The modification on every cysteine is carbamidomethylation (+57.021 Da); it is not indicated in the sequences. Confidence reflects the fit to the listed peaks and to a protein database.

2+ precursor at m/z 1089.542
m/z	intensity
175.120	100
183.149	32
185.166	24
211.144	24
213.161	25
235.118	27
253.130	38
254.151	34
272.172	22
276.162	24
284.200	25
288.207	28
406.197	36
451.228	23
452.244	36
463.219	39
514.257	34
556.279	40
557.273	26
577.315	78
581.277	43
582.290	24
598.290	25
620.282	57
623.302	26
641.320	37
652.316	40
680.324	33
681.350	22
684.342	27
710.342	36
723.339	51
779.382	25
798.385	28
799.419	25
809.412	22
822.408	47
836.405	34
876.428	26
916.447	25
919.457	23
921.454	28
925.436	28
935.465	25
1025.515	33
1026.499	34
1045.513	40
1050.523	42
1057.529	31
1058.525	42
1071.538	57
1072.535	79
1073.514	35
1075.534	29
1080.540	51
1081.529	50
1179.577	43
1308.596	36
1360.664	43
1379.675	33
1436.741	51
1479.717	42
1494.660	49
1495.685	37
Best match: VLAATDLDAEEEVVAGEFGSR
Confidence in the match: 0.99
Competing matches: nothing close
Bonds covered: 11 of 20; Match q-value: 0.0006; Protein match: General transcription and DNA repair factor IIH helicase/translocase subunit XPB (ERCC3, P19447); Protein positions: 716-736; Species: Homo sapiens; Precursor neutral mass: 2177.069 Da; Residues whose order the peaks leave open: V1-L2, A4-L7, E12-V13, G16-S20
What each peak is: y1 at 175.120 | a2 at 185.166 | b2 at 213.161 | b3 at 284.200 | y11-H2O 2+ at 581.277 | y6 at 652.316 | y7 at 723.339 | b8 at 799.419 | y8 at 822.408 | y10 at 1050.523 | precursor-H2O 2+ at 1080.540 | y11 at 1179.577 | y12 at 1308.596 | y14 at 1494.660

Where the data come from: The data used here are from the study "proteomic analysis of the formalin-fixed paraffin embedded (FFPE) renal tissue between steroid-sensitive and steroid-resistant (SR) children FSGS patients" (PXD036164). The sample analysed here came from Homo sapiens. Conditions of this sample: material: kidney biopsy, formalin-fixed paraffin-embedded; clinical group: focal segmental glomerulosclerosis (children). The digest was prepared with trypsin. MS/MS on Q Exactive HF, fragmentation by HCD.